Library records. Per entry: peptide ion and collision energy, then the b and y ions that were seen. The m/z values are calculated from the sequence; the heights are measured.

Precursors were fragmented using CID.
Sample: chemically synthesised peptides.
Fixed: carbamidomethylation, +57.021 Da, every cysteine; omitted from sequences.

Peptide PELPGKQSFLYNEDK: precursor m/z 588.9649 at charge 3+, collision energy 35
196.095	1	y3++
227.103	27	b2+
253.116	1	y4++
262.140	5	y2+
311.682	1	b6++
334.648	1	y5++
340.187	26	b3+
375.711	2	b7++
391.182	2	y3+
391.190	2	y6++
419.227	1	b8++
437.239	1	b4+
464.724	1	y7++
492.761	2	b9++
494.261	2	b5+
505.225	6	y4+
508.240	1	y8++
549.303	1	b10++
572.269	3	y9++
622.356	7	b6+
630.835	1	b11++
636.317	1	y10++
664.828	3	y11++
668.289	20	y5+
687.856	1	b12++
713.354	100	y12++
750.414	1	b7+
752.378	6	b13++
769.896	64	y13++
781.373	14	y6+
809.891	4	b14++
834.417	8	y14++
837.446	1	b8+
928.441	5	y7+
984.515	1	b9+
1015.473	8	y8+
1097.599	1	b10+
1143.532	2	y9+
1260.662	1	b11+
1328.648	1	y11+
1374.705	1	b12+
1425.701	1	y12+
1503.748	1	b13+

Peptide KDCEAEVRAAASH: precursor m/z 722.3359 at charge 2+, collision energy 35
243.109	11	y2+
244.129	7	b2+
314.146	12	y3+
356.198	1	y7++
367.145	1	b6++
385.183	4	y4+
404.160	3	b3+
456.220	10	y5+
456.238	10	y9++
494.729	2	b8++
520.760	2	y10++
530.248	1	b9++
533.202	7	b4+
565.767	8	b10++
600.775	50	y11++
601.285	50	b11++
604.240	7	b5+
612.321	31	y6+
644.801	41	b12++
658.288	100	y12++
711.390	41	y7+
733.282	12	b6+
832.351	12	b7+
840.432	22	y8+
911.469	43	y9+
988.452	11	b8+
1040.512	14	y10+
1059.489	7	b9+
1130.526	25	b10+
1200.543	27	y11+
1201.563	46	b11+
1288.595	43	b12+
1315.570	16	y12+

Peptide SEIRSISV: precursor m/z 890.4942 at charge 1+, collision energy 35
318.202	1	y3+
330.166	1	b3+
405.234	1	y4+
486.267	7	b4+
561.336	1	y5+
573.299	3	b5+
674.420	100	y6+
686.383	3	b6+
773.415	5	b7+
803.462	1	y7+

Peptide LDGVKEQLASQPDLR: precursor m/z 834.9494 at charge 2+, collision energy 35
286.140	3	b3+
288.203	21	y2+
385.208	6	b4+
403.230	2	y3+
442.248	1	b8++
450.251	1	y8++
500.283	63	y4+
513.303	3	b5+
514.280	2	y9++
521.282	1	b10++
585.312	1	b11++
628.341	16	y5+
633.838	2	b12++
642.849	28	y11++
691.352	1	b13++
692.383	5	y12++
715.373	50	y6+
720.894	100	y13++
770.404	11	b7+
778.407	10	y14++
786.410	50	y7+
883.488	19	b8+
899.495	24	y8+
954.525	18	b9+
1027.553	27	y9+
1041.557	11	b10+
1156.596	43	y10+
1169.616	36	b11+
1266.669	2	b12+
1284.691	13	y11+
1381.696	13	b13+
1383.759	3	y12+
1440.781	1	y13+
1494.780	5	b14+

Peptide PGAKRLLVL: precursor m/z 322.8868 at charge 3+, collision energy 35
132.102	13	y1+
155.081	1	b2+
177.610	1	b4++
226.119	1	b3+
231.170	1	y2+
255.661	1	b5++
312.203	1	b6++
344.254	1	y3+
354.214	1	b4+
368.745	8	b7++
371.271	1	y6++
406.789	1	y7++
418.279	100	b8++
435.300	8	y8++
457.338	1	y4+
510.315	1	b5+
613.440	1	y5+
623.399	1	b6+
736.483	1	b7+
869.593	1	y8+

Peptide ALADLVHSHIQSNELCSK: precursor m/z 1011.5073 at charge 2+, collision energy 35
371.193	13	b4+
394.175	32	y3+
472.751	4	b9++
484.277	21	b5+
507.260	38	y4+
529.293	7	b10++
583.345	16	b6+
593.322	32	b11++
608.293	11	y10++
636.302	17	y5+
651.809	9	y11++
720.338	88	y12++
720.404	88	b7+
750.345	35	y6+
769.873	15	y13++
807.436	40	b8+
814.923	12	b15++
826.415	100	y14++
837.377	76	y7+
894.939	69	b16++
919.447	13	y16++
944.495	40	b9+
965.436	83	y8+
1057.579	68	b10+
1078.520	44	y9+
1185.637	51	b11+
1215.579	50	y10+
1272.670	10	b12+
1302.611	81	y11+
1386.712	7	b13+
1439.670	49	y12+
1515.755	24	b14+
1538.738	5	y13+
1628.839	12	b15+
1651.822	2	y14+
1788.870	3	b16+

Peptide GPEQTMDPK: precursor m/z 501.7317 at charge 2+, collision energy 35
147.113	2	y1+
155.081	2	b2+
244.166	74	y2+
284.124	4	b3+
296.144	1	y5++
359.193	12	y3+
360.173	2	y6++
412.183	5	b4+
424.695	2	y7++
473.221	6	y8++
490.233	9	y4+
513.230	2	b5+
591.281	11	y5+
644.271	6	b6+
719.339	7	y6+
759.298	100	b7+
848.382	5	y7+
856.351	7	b8+

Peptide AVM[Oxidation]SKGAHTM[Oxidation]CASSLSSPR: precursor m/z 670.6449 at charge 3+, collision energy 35
267.141	1	b5++
272.172	14	y2+
280.164	1	y5++
318.148	17	b3+
331.171	42	b7++
359.204	15	y3+
367.196	1	y7++
399.700	6	b8++
405.180	6	b4+
446.236	32	y4+
450.224	10	b9++
482.729	11	y9++
523.742	15	b10++
533.275	6	b5+
559.320	29	y5+
590.297	4	b6+
603.757	14	b11++
606.771	51	y11++
639.275	38	b12++
646.352	37	y6+
661.334	59	b7+
675.300	6	y12++
682.791	2	b13++
710.819	5	y13++
726.307	3	b14++
733.384	62	y7+
739.330	73	y14++
782.849	8	b15++
798.393	24	b8+
803.377	22	y15++
804.421	37	y8+
826.365	7	b16++
846.893	100	y16++
869.881	4	b17++
899.440	7	b9+
918.408	3	b18++
920.411	88	y17++
964.452	48	y9+
969.945	1	y18++
1046.476	1	b10+
1111.487	10	y10+
1206.506	1	b11+
1212.535	5	y11+
1349.594	1	y12+
1420.631	1	y13+
1477.652	1	y14+